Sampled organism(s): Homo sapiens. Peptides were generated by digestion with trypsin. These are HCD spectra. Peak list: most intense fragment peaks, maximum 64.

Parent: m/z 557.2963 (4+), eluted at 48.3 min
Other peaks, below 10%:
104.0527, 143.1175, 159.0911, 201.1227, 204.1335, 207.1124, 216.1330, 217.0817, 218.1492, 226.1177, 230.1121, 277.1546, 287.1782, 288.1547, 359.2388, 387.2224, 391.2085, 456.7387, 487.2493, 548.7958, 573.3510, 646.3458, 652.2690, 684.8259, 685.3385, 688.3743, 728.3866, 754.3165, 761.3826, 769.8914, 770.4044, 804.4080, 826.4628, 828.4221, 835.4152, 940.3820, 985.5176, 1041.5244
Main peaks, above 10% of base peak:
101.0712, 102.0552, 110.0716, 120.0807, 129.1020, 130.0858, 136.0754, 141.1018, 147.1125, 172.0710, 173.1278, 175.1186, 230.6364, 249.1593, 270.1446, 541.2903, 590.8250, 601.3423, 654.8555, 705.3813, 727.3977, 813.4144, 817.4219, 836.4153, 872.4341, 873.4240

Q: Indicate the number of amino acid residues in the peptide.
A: Residue count: 19.

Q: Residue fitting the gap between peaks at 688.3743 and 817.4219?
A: gap=129.0476; residue=glutamate (E); residue mass=129.0426

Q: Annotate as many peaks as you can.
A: y9(2+) at 541.2903, y10(2+) at 590.8250, y11(2+) at 654.8555, immonium F at 120.0807, y12(2+) at 705.3813, y14(2+) at 813.4144, y1 at 175.1186, immonium E at 102.0552, b5 at 601.3423, immonium Q at 101.0712, b7 at 817.4219, b3 at 391.2085, b14-NH3(2+) at 804.4080, y11-NH3(2+) at 646.3458, a5 at 573.3510, y3 at 359.2388, b6 at 688.3743, y13(2+) at 769.8914, y13-NH3(2+) at 761.3826, y7 at 828.4221

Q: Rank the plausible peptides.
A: FRSPISETQVPRPENEALR
Assignment confidence: near certain